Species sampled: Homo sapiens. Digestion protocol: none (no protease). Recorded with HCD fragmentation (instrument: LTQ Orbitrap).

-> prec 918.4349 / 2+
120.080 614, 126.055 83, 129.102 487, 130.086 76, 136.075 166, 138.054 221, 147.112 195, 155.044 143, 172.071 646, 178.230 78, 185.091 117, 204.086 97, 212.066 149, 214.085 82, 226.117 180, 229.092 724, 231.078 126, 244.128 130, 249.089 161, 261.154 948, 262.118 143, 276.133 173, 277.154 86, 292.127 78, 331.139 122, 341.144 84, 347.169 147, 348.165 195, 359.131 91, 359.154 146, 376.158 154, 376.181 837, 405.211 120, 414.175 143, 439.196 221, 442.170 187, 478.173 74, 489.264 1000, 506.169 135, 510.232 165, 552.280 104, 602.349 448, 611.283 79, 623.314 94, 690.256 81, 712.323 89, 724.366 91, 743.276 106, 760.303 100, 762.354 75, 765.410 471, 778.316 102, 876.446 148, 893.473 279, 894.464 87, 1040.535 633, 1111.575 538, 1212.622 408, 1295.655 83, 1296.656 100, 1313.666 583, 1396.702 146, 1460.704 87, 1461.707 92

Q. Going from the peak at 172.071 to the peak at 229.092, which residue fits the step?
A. Taking the difference yields 57.021, in agreement with glycine (G), residue mass 57.021.

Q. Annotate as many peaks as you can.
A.
| m/z | ion |
|---|---|
| 120.080 | immonium F |
| 129.102 | y1-H2O |
| 130.086 | y1-NH3 |
| 136.075 | immonium Y |
| 147.112 | y1 |
| 155.044 | b2-NH3 |
| 172.071 | b2 |
| 212.066 | b3-NH3 |
| 229.092 | b3 |
| 231.078 | int(M[Oxidation]T-H2O) |
| 244.128 | y2-NH3 |
| 249.089 | int(M[Oxidation]T) |
| 261.154 | y2 |
| 262.118 | int(GGF) |
| 276.133 | int(FQ) |
| 277.154 | int(YI) |
| 292.127 | int(QY) |
| 347.169 | int(AFQ) |
| 348.165 | a4 |
| 359.131 | b4-NH3 |
| 359.154 | y3-NH3 |
| 376.158 | b4 |
| 376.181 | y3 |
| 405.211 | int(QYI) |
| 439.196 | int(FQY) |
| 489.264 | y4 |
| 506.169 | b5-NH3 |
| 510.232 | int(AFQY) |
| 552.280 | int(FQYI) |
| 602.349 | y5 |
| 765.410 | y6 |
| 778.316 | b8-H2O |
| 876.446 | y7-NH3 |
| 893.473 | y7 |
| 1040.535 | y8 |
| 1111.575 | y9 |
| 1212.622 | y10 |
| 1295.655 | y11-H2O |
| 1296.656 | y11-H2O 13C |
| 1313.666 | y11 |
| 1396.702 | y12-CH4SO |

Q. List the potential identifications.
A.
#1 NGGFM[Oxidation]TTAFQYIIDNK (0.99)

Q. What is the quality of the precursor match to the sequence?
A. That is an error of -0.4 ppm, since the calculated m/z is 918.4353.

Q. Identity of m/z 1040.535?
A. m/z 1040.535 is assigned as y8, that is, the last 8 residues (FQYIIDNK), charge 1+.

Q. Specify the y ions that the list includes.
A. y1, y2, y3, y4, y5, y6, y7, y8, y9, y10 and y11.

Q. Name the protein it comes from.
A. Cathepsin S (CTSS, P25774), residues 181 to 196.